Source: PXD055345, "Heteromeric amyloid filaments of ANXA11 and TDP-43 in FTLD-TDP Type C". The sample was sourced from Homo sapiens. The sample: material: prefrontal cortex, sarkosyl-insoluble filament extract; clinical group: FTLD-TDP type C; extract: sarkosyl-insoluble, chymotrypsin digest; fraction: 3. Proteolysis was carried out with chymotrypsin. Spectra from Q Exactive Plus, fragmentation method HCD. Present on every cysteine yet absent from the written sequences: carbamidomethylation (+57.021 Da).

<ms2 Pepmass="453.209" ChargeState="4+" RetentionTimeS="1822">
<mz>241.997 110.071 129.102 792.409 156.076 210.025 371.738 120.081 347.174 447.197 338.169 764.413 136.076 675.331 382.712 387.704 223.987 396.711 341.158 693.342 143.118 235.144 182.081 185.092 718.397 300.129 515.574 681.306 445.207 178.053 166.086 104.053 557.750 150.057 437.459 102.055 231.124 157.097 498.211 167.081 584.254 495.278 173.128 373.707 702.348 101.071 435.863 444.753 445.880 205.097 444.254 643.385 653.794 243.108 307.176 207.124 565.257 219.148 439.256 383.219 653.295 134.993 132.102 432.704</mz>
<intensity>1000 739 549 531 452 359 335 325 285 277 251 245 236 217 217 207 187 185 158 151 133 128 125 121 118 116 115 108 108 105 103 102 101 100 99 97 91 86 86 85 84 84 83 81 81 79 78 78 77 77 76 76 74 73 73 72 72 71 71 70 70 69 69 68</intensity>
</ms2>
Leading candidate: TM[+15.9949]QKHLEMNPHFGSH
Confidence: 60%
Could also be: TMQKHLEM[+15.9949]NPHFGSH (35%)
The site of the modification is ambiguous.
Source protein: ATP-dependent RNA helicase A (DHX9, Q08211) | Measured neutral mass: 1808.807 Da
Annotated peaks for the leading candidate: 101.071 is Imm-Q, 102.055 is Imm-E, 104.053 is Imm-M, 110.071 is Imm-H, 120.081 is Imm-F, 156.076 is y1, 185.092 is b2-CH4SO, 243.108 is y2, 300.129 is y3, 341.158 is y6++, 435.863 is y11+++, 447.197 is y4, 565.257 is b9++, 584.254 is y5, 653.295 is y11++, 653.794 is y11++ isotope, 681.306 is y6